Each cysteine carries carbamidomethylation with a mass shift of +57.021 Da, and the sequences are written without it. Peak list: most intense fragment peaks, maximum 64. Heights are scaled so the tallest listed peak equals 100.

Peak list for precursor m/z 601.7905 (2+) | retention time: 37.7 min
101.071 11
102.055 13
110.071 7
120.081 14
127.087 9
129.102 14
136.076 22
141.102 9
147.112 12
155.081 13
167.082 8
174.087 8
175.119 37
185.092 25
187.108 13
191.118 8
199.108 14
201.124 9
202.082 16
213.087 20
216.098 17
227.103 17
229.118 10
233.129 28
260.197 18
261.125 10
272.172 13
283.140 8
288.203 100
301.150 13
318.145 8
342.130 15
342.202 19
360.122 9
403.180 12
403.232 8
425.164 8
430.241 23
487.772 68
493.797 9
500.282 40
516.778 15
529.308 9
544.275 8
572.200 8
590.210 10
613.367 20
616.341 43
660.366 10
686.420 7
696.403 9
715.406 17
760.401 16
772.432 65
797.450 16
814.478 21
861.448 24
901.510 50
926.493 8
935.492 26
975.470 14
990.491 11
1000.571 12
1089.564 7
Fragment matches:
175.119 → y1 +R
288.203 → y2 +I
403.232 → y3 +D
500.282 → y4 +P
613.367 → y5 +I
760.401 → y6 +M(ox)
861.448 → y7 +T
990.491 → y8 +E
544.275 → y9++ +P
213.087 → b2 +DP
342.130 → b3 +E
590.210 → b5 +TM(ox)
696.403 → y6-CH4SO
797.450 → y7-CH4SO
926.493 → y8-CH4SO
425.164 → b4-H2O
572.200 → b5-H2O
185.092 → a2
102.055 → immonium E
ID: DPETM(ox)IPDIR - 99%
Modifications: oxidation on M5
Explained intensity: 34%
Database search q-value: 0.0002
Protein match: Possible Mce-family lipoprotein LprK (Mce-family lipoprotein Mce1E) (lprK, O07417)
Precursor neutral mass: 1201.566 Da
Apparently also in the isolation window: LGPYGVSVPSAR, charge 2, m/z 601.83; its peaks: y4 430.241, y5 529.308, y6 616.341, y7 715.406, y8 772.432, y9 935.492, y11 1089.564

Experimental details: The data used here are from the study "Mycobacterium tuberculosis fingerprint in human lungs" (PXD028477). Species in the dataset: Homo sapiens and Mycobacterium tuberculosis H37Rv. Conditions of this sample: material: exhaled breath condensate; extract: total protein, trypsin digest. For digestion, trypsin was used. Acquisition instrument: Q Exactive HF-X.